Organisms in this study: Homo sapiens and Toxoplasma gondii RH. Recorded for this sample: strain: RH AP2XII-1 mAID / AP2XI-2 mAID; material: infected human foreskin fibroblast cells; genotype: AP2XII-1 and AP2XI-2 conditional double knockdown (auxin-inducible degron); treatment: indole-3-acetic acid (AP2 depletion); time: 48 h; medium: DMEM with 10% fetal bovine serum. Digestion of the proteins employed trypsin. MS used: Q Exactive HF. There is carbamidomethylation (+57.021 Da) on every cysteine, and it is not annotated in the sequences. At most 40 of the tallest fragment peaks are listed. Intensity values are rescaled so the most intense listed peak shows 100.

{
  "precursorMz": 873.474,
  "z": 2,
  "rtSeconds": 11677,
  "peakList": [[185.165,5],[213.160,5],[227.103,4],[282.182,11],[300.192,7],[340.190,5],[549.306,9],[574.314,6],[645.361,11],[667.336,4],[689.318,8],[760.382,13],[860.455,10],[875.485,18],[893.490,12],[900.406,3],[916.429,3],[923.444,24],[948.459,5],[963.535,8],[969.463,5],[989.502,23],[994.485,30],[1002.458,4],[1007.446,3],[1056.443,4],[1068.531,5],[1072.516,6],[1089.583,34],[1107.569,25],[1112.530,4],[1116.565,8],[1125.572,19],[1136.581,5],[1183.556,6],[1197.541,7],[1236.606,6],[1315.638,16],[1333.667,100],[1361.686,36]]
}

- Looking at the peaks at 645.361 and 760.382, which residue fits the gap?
  The residue matching the gap of 115.021 is aspartate (D), residue mass 115.027.

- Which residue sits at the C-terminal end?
  K (lysine).

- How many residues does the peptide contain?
  17 residues long.

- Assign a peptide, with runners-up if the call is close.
  IVSLPELAYDATGATPK 99%

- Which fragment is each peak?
  1333.667 is y13 | 994.485 is y10 | 1107.569 is y11 | 923.444 is y9 | 760.382 is y8 | 645.361 is y7 | 282.182 is b3-H2O | 689.318 is int PELAYD | 300.192 is b3 | 1236.606 is y12 | 574.314 is y6 | 213.160 is b2 | 185.165 is a2 | 227.103 is int PE | 667.336 is y13²⁺

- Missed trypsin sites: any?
  No missed cleavages.

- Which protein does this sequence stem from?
  AMP-binding enzyme domain-containing protein (BN1205_004020, B9QDD7, Toxoplasma gondii), residues 578 to 594.